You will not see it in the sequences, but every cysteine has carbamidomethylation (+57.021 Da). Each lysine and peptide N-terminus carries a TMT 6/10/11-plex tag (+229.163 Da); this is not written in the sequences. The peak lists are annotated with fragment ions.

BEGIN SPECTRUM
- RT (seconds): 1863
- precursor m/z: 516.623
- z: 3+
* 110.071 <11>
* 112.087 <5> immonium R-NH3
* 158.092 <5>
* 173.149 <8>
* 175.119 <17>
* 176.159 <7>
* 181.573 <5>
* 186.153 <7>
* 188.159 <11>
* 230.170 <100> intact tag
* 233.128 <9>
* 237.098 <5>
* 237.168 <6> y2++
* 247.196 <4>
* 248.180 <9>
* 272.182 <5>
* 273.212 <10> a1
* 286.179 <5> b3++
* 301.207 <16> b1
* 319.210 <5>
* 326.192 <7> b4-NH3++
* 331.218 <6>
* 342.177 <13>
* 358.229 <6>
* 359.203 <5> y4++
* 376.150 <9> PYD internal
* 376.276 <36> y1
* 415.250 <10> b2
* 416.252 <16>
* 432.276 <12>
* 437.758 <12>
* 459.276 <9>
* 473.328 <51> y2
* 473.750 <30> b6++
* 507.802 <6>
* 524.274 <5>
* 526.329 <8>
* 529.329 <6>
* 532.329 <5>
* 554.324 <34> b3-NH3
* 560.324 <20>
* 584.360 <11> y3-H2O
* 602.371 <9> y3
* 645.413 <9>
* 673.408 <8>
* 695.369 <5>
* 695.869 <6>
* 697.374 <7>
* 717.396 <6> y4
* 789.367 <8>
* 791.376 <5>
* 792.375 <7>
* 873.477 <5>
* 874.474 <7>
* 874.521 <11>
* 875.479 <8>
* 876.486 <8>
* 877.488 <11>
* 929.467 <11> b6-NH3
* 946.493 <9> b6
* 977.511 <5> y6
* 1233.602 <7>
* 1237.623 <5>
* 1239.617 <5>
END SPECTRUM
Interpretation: ANRPYDEPK
Confidence: 0.99
Theoretical neutral mass: 1546.8509 Da
Matched intensity: 51%
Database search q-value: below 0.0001
Protein match: Calretinin (Calb2, Q08331)
Protein's organism: Mus musculus
Observed mass: 1546.847 Da
Order not shown by the fragments: P4-Y5

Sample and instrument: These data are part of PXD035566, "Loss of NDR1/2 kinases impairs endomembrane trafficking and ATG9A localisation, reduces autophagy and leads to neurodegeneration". The sample originates from Mus musculus. Sample conditions: strain: C57BL/6J background; material: hippocampus; time: postnatal day 20; extract: total proteome (phospho-enrichment flow-through), high-pH reversed-phase fraction; tmt mix: 5 control and 5 Ndr1/2 double knockout hippocampi; fraction: high-pH fraction 4. The digesting enzyme was trypsin. Mass spectrometer: Orbitrap Eclipse. Fragmentation method: HCD.